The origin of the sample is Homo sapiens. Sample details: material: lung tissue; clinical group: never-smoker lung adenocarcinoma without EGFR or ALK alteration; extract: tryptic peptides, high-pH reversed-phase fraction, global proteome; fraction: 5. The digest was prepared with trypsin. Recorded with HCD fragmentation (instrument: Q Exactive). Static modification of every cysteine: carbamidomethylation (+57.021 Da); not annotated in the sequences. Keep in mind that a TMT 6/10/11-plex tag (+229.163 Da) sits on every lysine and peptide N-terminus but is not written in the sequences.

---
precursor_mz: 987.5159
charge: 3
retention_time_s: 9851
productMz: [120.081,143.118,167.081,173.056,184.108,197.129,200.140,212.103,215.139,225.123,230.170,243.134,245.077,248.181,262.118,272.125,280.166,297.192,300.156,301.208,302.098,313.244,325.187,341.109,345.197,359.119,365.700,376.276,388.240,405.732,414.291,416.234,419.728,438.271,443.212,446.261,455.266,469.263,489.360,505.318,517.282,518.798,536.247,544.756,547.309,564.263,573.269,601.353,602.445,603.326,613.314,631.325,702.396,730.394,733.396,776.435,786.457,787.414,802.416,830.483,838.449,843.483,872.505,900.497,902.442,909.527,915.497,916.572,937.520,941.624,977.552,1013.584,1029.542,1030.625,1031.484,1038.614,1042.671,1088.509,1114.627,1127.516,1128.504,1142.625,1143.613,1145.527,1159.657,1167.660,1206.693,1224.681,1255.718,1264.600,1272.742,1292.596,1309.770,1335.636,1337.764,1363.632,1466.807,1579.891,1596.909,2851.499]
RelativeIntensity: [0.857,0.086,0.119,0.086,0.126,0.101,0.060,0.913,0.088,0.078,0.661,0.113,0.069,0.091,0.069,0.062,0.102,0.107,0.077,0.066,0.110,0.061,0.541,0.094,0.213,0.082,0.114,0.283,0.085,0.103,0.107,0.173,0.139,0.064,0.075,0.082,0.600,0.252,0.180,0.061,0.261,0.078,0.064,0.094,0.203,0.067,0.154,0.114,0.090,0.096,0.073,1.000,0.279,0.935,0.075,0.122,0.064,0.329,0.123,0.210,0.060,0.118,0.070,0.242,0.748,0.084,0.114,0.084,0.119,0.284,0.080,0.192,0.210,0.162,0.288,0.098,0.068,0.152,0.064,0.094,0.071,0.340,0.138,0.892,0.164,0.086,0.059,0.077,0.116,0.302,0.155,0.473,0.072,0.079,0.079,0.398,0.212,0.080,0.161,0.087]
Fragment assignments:
  120.08 imm. F
  173.06 GD internal
  184.11 PN-CO internal
  212.10 PN internal
  230.17 tag ion
  243.13 y2-H2O+
  245.08 DE internal
  262.12 GGF internal
  272.13 VGD internal
  300.16 EGL internal
  302.10 GDE internal
  325.19 PNI internal
  345.20 b1+
  359.12 GDEG internal
  388.24 a2+
  416.23 b2+
  438.27 PNIL internal
  517.28 b3+
  601.35 ENK internal
  603.33 a4+
  613.31 b4-H2O+
  631.33 b4+
  702.40 a5+
  730.39 b5+
  787.41 b6+
  902.44 b7+
  1013.58 y7-H2O+
  1031.48 b8+
  1088.51 b9+
  1127.52 b10-H2O+
  1128.50 b10-NH3+
  1142.63 y8-H2O+
  1143.61 y8-NH3+
  1145.53 b10+
  1255.72 y9-H2O+
  1264.60 a11+
  1292.60 b11+
  1335.64 a12+
  1363.63 b12+
  1579.89 y12-H2O+
ID: DATNVGDEGGFAPNILENKEGLEL
Confidence: almost certain
PTMs: only the fixed ones; Monoisotopic mass: 2959.5180 Da; Cleavages seen: 12 of 23; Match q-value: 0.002; From protein: Alpha-enolase (ENO1, P06733); Residues: 203-226; Peptide ends: one end was not made by the enzyme